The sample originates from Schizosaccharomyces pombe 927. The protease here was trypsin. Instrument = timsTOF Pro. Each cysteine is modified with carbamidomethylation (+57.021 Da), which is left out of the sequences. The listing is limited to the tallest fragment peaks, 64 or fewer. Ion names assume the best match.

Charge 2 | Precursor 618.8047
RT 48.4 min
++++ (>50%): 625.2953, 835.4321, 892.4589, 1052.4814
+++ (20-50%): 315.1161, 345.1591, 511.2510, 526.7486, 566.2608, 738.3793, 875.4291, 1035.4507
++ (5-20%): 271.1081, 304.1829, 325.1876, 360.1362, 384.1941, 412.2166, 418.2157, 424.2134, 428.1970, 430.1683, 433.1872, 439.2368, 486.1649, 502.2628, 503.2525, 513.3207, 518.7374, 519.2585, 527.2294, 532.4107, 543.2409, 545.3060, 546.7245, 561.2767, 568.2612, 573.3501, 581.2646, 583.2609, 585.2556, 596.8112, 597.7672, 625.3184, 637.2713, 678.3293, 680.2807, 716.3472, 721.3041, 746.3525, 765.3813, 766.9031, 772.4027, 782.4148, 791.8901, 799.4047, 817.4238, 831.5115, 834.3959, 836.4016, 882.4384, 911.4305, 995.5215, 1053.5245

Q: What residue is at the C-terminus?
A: Lysine (K).

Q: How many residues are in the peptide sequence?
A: The peptide has 11 residues.

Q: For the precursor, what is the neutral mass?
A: 1235.595 Da; that is (m/z − 1.00728) times 2.

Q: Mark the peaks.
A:
424.21 → y3
511.25 → y4
625.30 → y5
738.38 → y6
835.43 → y7
418.22 → y7²⁺
892.46 → y8
1052.48 → y9
526.75 → y9²⁺
345.16 → b3
817.42 → y7-H2O
875.43 → y8-NH3
1035.45 → y9-NH3
325.19 → int. PLN
412.22 → int. PLNS
428.20 → int. ICGP

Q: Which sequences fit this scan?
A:
1. AICGPLNSNYK, 99%

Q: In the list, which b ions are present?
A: b3.

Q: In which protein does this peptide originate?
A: Oxalate--CoA ligase (pcs60, O74976), residues 77 to 87.

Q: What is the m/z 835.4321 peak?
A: The ion y7 gives the peak at m/z 835.4321; it corresponds to the last 7 residues (PLNSNYK), charge 1+.